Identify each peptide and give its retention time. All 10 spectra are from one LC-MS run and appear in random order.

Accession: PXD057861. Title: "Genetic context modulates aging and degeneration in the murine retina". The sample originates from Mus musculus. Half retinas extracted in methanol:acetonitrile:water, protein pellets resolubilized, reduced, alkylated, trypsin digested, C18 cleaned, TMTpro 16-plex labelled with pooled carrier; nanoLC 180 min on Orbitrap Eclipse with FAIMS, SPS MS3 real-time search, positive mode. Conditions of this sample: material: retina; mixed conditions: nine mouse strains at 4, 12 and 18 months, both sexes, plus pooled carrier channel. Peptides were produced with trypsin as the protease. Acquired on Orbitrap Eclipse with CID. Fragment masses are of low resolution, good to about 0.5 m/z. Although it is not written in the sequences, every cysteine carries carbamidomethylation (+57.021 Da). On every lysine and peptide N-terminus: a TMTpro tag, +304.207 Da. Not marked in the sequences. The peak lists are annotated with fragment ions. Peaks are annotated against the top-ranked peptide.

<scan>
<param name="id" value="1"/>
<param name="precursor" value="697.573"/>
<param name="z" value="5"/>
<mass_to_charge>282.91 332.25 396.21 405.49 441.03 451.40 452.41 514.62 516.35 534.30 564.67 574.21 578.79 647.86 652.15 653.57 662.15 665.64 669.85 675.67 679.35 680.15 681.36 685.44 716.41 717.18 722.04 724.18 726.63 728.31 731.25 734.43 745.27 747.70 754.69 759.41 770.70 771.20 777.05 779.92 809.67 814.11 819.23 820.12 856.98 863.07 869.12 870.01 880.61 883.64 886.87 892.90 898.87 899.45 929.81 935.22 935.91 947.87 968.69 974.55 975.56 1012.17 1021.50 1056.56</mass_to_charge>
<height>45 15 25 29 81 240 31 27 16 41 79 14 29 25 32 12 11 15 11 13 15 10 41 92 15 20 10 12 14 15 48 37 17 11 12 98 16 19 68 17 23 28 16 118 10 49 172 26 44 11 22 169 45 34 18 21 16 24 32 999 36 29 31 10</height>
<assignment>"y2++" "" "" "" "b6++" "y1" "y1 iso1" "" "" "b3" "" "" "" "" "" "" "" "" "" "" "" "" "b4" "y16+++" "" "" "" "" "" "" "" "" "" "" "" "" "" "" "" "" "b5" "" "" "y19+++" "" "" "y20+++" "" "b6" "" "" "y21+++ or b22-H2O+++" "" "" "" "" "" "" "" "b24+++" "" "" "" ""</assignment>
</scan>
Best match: AGTFQAFEQFGQQLLAHGHYASPEIK, 99%
RT: 120.8 min

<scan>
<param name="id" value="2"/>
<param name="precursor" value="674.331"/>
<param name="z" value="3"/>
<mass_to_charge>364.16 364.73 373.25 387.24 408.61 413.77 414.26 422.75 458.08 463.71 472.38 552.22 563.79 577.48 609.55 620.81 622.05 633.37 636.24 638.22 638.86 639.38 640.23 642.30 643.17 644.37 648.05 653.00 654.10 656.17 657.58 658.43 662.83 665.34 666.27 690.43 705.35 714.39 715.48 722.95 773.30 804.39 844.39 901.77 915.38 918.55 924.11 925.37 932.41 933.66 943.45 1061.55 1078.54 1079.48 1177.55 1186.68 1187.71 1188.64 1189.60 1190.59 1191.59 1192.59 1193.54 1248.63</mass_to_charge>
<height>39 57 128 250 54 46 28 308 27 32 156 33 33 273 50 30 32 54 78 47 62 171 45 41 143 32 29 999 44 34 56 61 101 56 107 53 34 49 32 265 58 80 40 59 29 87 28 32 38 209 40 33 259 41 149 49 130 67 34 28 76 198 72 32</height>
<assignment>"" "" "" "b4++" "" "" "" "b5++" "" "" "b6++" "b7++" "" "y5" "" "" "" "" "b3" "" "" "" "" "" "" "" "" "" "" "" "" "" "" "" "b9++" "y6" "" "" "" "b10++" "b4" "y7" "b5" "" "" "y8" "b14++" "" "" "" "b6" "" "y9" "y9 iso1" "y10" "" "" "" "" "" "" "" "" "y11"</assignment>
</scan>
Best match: CGNHAVCNNLPGTFR, 99%
RT: 48.6 min

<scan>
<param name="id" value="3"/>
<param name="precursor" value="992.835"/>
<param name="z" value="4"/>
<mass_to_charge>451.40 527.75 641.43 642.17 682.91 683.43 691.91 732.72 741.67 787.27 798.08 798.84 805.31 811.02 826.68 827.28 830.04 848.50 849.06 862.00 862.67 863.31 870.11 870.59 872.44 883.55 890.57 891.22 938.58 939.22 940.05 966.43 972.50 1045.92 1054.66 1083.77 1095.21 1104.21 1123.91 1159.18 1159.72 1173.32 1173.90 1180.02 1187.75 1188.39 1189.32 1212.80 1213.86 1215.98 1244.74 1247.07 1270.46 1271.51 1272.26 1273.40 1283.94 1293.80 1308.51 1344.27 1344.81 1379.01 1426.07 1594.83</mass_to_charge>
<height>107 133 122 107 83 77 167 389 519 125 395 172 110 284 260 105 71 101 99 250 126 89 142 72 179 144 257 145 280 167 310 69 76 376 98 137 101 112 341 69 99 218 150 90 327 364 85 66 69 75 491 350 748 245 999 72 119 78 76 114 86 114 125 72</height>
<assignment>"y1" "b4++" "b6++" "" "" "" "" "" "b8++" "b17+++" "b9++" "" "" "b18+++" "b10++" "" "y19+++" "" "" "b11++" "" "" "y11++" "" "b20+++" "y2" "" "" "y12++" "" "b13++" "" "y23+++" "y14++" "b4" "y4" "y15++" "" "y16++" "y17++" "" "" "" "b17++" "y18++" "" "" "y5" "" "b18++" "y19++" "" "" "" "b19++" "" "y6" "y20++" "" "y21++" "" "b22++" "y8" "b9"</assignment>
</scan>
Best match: SKDDQVTVIGAGVTLHEALAAAESLKK, 99%
RT: 114.1 min

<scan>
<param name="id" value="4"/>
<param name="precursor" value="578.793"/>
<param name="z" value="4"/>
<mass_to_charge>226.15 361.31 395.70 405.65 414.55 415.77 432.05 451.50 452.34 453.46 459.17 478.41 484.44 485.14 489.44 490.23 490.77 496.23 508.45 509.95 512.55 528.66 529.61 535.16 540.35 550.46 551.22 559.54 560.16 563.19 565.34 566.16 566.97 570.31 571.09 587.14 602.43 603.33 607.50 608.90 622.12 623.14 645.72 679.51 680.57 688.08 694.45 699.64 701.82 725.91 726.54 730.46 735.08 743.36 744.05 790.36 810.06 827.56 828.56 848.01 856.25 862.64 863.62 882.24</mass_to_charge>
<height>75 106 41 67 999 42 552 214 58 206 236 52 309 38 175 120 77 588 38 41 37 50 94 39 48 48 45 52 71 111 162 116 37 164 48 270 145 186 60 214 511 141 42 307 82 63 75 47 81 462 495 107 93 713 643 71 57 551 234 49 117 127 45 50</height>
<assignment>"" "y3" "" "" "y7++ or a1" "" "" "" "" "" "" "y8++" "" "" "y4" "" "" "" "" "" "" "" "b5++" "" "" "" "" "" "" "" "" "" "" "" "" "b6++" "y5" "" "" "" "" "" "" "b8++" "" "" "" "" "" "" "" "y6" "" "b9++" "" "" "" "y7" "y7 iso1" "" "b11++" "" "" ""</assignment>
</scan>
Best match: HWNEWDANQPQLQSVR, 99%
RT: 68.6 min

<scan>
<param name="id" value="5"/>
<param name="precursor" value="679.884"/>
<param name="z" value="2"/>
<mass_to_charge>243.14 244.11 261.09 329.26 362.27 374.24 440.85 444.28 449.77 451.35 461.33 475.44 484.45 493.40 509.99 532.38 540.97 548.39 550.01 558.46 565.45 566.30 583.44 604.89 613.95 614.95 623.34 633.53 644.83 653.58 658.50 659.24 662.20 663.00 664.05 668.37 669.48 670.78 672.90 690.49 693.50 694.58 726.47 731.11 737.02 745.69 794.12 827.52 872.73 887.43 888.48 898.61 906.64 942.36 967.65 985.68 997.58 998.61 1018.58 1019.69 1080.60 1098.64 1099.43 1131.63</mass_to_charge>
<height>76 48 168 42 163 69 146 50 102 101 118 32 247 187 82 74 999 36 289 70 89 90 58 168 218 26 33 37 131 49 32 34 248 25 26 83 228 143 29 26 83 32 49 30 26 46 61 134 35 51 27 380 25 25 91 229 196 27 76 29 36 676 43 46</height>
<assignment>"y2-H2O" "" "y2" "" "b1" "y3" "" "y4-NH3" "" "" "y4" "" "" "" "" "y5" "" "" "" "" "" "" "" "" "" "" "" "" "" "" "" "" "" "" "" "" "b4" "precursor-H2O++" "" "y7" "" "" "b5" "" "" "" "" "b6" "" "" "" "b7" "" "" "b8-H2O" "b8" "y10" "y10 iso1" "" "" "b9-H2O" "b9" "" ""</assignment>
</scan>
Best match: GPPLGTASLQN, 99%
RT: 75.8 min

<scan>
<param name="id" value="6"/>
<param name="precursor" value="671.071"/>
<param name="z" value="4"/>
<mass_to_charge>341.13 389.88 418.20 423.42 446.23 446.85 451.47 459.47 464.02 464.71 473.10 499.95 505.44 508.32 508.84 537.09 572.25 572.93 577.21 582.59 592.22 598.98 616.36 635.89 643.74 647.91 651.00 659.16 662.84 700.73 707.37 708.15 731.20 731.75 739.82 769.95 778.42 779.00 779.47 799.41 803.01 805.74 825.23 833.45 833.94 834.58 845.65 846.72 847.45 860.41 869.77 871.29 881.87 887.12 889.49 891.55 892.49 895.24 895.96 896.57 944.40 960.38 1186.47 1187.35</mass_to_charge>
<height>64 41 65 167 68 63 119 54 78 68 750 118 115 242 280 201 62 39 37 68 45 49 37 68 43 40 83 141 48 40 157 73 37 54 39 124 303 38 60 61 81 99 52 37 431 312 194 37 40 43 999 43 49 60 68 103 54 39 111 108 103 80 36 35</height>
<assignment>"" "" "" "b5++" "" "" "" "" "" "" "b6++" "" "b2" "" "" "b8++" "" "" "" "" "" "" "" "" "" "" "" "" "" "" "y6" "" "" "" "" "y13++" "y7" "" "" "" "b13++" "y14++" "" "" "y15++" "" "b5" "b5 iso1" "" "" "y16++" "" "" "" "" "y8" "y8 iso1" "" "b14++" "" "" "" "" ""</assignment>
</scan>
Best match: LSPENVAGACEDGWLADCGSLR, 99%
RT: 102.6 min

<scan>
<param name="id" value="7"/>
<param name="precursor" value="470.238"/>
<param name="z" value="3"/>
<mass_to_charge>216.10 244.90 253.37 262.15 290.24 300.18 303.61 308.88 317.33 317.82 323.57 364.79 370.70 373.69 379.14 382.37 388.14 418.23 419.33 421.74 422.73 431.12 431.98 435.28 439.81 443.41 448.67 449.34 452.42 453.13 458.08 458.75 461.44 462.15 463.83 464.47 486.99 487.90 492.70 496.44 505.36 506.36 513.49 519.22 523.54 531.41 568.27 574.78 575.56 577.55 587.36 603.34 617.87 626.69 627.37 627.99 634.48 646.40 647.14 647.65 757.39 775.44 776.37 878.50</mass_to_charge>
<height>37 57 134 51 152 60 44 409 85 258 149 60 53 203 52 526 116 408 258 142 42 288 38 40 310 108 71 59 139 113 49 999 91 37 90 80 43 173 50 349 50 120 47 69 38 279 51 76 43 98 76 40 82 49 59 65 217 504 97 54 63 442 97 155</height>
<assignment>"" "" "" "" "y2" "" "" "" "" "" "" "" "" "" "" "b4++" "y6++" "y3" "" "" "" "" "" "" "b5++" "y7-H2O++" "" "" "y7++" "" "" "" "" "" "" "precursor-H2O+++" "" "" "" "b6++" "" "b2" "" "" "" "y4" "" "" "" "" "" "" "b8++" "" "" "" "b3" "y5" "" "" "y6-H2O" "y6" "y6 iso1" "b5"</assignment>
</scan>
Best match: NSQEDLQDR, 99%
RT: 29.4 min

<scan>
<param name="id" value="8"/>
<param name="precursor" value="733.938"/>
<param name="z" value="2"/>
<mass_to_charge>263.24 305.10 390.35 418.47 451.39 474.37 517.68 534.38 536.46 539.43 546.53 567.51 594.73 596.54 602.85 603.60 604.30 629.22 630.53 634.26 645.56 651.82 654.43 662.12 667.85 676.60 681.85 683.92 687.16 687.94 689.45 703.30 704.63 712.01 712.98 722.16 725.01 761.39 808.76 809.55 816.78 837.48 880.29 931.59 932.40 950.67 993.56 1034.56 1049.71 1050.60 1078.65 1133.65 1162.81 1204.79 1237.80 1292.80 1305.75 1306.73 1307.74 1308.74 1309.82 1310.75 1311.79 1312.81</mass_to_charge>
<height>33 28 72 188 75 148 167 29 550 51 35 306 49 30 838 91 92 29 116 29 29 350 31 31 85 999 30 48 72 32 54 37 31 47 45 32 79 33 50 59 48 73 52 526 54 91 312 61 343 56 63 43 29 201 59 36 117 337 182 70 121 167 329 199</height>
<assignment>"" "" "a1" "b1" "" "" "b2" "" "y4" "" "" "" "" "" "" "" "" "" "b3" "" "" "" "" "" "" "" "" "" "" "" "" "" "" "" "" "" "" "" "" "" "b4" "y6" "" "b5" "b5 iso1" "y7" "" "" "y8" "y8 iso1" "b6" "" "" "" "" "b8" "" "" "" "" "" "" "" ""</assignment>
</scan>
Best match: IVIWDFLTR, 99%
RT: 137.6 min

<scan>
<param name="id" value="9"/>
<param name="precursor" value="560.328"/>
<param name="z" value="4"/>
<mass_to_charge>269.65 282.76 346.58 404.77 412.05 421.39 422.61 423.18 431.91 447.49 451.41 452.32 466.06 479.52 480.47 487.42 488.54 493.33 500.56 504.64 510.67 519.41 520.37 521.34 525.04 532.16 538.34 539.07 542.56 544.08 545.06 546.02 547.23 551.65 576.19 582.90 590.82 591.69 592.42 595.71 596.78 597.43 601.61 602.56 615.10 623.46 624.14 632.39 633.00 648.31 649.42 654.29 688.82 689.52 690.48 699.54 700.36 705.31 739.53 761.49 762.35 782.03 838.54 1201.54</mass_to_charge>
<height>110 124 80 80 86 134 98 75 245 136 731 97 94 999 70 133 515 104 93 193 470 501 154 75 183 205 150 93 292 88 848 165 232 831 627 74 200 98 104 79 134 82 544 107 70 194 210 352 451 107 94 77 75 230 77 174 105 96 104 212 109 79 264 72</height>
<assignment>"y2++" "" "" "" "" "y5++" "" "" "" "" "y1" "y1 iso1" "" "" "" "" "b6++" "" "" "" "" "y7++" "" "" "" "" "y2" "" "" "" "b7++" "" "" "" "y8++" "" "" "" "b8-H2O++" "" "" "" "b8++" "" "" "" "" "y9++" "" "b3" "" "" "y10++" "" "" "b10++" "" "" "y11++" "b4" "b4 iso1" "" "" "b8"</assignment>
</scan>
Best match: EDVLTLLLPVMGDSK, 99%
RT: 148.6 min

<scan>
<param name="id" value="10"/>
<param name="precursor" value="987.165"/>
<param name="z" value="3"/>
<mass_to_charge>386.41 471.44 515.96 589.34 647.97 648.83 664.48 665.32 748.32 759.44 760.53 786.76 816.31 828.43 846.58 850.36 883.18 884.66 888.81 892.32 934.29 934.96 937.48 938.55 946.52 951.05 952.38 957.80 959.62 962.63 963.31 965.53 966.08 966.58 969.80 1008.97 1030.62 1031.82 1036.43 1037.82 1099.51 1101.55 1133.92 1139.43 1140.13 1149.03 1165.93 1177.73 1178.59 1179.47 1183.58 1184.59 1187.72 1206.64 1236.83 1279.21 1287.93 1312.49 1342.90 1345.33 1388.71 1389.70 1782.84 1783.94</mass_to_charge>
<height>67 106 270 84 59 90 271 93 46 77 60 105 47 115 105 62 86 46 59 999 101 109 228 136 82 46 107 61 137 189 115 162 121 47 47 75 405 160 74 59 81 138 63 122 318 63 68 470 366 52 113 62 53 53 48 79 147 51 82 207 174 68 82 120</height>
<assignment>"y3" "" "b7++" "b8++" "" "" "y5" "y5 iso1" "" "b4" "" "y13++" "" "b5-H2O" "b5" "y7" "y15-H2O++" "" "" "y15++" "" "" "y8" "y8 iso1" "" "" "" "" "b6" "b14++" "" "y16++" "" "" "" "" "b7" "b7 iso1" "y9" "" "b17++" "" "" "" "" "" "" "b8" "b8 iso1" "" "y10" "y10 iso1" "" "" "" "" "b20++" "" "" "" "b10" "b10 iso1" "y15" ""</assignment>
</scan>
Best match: EEPVSLAFPNPYQFVSSVDYNPR, 99%
RT: 132.9 min